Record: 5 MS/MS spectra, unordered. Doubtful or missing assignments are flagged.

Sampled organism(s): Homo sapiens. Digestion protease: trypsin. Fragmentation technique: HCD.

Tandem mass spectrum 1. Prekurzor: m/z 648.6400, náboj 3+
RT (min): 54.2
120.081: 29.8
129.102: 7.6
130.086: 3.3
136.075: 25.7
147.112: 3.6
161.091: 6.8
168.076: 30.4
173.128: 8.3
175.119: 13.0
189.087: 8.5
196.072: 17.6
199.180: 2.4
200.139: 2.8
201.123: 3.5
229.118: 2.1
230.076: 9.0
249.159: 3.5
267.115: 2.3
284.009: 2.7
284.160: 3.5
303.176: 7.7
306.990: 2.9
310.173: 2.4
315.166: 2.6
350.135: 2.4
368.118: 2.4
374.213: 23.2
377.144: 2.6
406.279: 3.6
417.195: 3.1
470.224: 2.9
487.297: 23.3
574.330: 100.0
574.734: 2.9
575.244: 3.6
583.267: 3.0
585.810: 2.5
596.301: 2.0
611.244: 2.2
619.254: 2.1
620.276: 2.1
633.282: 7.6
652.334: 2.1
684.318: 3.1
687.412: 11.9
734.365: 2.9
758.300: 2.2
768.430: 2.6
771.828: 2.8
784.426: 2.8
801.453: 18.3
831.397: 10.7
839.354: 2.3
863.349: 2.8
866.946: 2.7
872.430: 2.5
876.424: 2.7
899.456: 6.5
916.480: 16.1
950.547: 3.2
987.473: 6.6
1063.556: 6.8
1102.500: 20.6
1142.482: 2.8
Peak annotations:
175.119,y1+ +R
303.176,y2+ +Q
374.213,y3+ +A
487.297,y4+ +L
574.330,y5+ +S
687.412,y6+ +I
801.453,y7+ +N
916.480,y8+ +D
1063.556,y9+ +F
189.087,b2+ +TS
417.195,b4+ +ID
784.426,y7-NH3+
899.456,y8-NH3+
284.160,b3-H2O+
470.224,b5-H2O+
633.282,b6-H2O+
863.349,b8-NH3+
161.091,a2+
173.128,internal-SI-CO
201.123,internal-SI
229.118,internal-ID
230.076,internal-DN
315.166,internal-NIS
350.135,internal-DAY
377.144,internal-DNF
120.081,immonium F
136.075,immonium Y
Top candidate: TSIDAYDNFDNISLAQR at M+1
Reliability: more likely than not, 70%
Also possible: TSIDAYDN(+0.98)FDNISLAQR - less likely, 20%
A deamidated peptide is hard to tell from a heavier isotope of the unmodified one.
Protein match: Clathrin heavy chain 1 (CLTC, Q00610)

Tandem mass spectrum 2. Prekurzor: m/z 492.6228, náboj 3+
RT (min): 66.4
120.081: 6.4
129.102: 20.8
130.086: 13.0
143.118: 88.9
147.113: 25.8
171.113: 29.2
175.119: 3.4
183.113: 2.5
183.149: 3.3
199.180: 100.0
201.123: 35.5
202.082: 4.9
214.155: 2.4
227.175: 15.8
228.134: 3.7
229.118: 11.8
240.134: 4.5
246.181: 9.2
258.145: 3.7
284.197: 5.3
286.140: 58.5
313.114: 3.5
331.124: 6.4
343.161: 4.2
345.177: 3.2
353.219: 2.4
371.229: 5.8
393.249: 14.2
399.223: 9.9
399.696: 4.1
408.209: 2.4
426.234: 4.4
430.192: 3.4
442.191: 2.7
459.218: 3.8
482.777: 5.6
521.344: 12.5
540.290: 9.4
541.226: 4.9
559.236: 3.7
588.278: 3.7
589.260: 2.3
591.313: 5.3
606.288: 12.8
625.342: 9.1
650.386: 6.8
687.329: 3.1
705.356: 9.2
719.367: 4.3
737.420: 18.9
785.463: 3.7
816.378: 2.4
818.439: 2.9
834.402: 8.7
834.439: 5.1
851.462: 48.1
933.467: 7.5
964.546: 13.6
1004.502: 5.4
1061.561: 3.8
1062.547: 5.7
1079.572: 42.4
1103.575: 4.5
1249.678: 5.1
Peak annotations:
147.113,y1+ +K
246.181,y2+ +V
393.249,y3+ +F
521.344,y4+ +K
650.386,y5+ +E
737.420,y6+ +S
851.462,y7+ +N
426.234,y7++
964.546,y8+ +I
482.777,y8++
1079.572,y9+ +D
540.290,y9++
1249.678,y11+ +GI
625.342,y11++
227.175,b2+ +II
284.197,b3+ +G
129.102,y1-H2O+
130.086,y1-NH3+
834.439,y7-NH3+
1061.561,y9-H2O+
1062.547,y9-NH3+
199.180,a2+
143.118,internal-IG-CO
171.113,internal-IG
201.123,internal-ID-CO
202.082,internal-NS
228.134,internal-IN
229.118,internal-ID
240.134,internal-EK-H2O
258.145,internal-EK
286.140,internal-GID
313.114,internal-NSE-H2O
331.124,internal-NSE
343.161,internal-DIN
345.177,internal-SEK
399.223,internal-IGID
430.192,internal-DINS
459.218,internal-NSEK
120.081,immonium F
Top candidate: IIGIDINSEKFVK
Reliability: almost certain, 99%
Molecular formula: C68H114N16O20 | Monoisotopic mass: 1474.8395 Da | Precursor error: +4.8 ppm | Explained intensity: 86% | Protein match: All-trans-retinol dehydrogenase [NAD(+)] ADH4 (ADH4, P08319)

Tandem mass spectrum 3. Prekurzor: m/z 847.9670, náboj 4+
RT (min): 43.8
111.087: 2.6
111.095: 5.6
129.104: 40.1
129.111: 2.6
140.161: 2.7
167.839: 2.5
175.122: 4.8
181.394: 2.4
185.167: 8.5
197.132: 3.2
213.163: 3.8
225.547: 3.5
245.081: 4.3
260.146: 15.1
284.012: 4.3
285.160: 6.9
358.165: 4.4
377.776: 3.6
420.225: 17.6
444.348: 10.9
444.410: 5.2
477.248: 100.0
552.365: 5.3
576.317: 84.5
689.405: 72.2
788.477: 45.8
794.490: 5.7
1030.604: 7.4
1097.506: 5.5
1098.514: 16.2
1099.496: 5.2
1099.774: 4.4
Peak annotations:
175.122,y1+ +R
420.225,y4+ +GST
477.248,y5+ +G
576.317,y6+ +V
689.405,y7+ +L
788.477,y8+ +V
185.167,internal-VL-CO
197.132,internal-PV
213.163,internal-VL
Top candidate: (+43.01)-STLEPVEKALRDAKLDKAQIHDVVLVGGSTR
Reliability: about even, 60%
Also possible: something else - about even, 40%

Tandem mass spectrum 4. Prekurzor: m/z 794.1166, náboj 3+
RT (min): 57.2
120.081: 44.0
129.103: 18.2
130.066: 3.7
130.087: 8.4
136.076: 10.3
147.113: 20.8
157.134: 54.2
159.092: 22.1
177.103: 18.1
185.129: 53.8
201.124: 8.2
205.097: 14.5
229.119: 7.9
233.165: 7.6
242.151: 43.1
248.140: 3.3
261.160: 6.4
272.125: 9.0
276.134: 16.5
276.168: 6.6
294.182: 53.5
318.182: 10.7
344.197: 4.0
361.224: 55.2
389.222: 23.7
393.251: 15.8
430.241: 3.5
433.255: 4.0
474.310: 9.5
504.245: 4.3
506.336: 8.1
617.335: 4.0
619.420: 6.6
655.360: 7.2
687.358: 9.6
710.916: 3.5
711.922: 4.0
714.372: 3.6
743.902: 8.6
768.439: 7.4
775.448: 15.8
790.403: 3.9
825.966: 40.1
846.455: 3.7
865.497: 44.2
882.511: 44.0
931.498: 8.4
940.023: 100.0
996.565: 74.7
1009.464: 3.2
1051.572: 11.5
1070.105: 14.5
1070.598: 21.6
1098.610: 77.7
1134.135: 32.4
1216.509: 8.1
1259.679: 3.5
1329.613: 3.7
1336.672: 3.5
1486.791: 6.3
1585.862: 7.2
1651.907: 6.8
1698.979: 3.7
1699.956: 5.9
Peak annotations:
147.113,y1+ +K
294.182,y2+ +F
393.251,y3+ +V
506.336,y4+ +L
619.420,y5+ +L
710.916,y11++
775.448,y12++ +E
825.966,y13++ +T
882.511,y14++ +L
940.023,y15++ +D
996.565,y16++ +L
1070.105,y17++ +F
1098.610,y18++ +G
1134.135,y19++ +A
185.129,b2+ +LA
242.151,b3+ +G
389.222,b4+ +F
617.335,b6+ +LD
129.103,y1-H2O+
130.087,y1-NH3+
157.134,a2+
361.224,a4+
177.103,internal-GF-CO
201.124,internal-LD-CO
205.097,internal-GF
229.119,internal-LD
233.165,internal-FL-CO
261.160,internal-FL
276.134,internal-AGF
318.182,internal-GFL
120.081,immonium F
1070.598,y17++ isotope
Top candidate: LAGFLDLTEQEFRIQLLVFK
Reliability: almost certain, 99%
Molecular formula: C113H178N26O30 | Monoisotopic mass: 2379.3202 Da | Precursor error: +3.3 ppm | Explained intensity: 79% | Protein match: Eukaryotic translation initiation factor 3 subunit L (EIF3L, Q9Y262)

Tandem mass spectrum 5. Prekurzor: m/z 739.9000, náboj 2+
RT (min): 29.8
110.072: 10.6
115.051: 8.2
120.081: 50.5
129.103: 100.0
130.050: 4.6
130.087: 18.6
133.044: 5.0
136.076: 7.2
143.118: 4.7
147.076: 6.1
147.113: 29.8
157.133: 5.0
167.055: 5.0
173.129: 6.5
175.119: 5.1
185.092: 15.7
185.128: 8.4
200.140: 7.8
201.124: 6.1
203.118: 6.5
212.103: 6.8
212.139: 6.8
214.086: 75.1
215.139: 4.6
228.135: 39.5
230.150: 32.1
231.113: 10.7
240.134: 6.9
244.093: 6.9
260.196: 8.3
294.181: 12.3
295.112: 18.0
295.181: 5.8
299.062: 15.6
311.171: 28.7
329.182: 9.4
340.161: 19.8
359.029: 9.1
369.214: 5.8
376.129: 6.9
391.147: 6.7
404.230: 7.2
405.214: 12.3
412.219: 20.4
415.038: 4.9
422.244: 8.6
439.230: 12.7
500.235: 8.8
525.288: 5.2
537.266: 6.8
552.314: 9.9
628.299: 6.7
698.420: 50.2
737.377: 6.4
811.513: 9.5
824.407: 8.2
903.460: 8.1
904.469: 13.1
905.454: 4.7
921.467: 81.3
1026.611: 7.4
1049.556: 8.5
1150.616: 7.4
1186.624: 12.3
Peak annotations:
147.113,y1+ +K
294.181,y2+ +F
422.244,y3+ +Q
537.266,y4+ +D
737.377,y6+ +SL
824.407,y7+ +S
921.467,y8+ +P
1049.556,y9+ +K
525.288,y9++
1150.616,y10+ +T
115.051,b1+ +(+43.01)-A
228.135,b2+ +L
329.182,b3+ +T
129.103,y1-H2O+
130.087,y1-NH3+
404.230,y3-H2O+
405.214,y3-NH3+
903.460,y8-H2O+
311.171,b3-H2O+
412.219,b4-H2O+
200.140,a2+
500.235,internal-PSSLD
120.081,immonium F
Top candidate: (+43.01)-ALTTKPSSLDQFK
Reliability: almost certain, 99%
Molecular formula: C65H107N17O22 | Monoisotopic mass: 1477.7777 Da | Precursor error: +5.3 ppm | Explained intensity: 51% | Protein match: Engulfment and cell motility protein 1 (ELMO1, Q92556)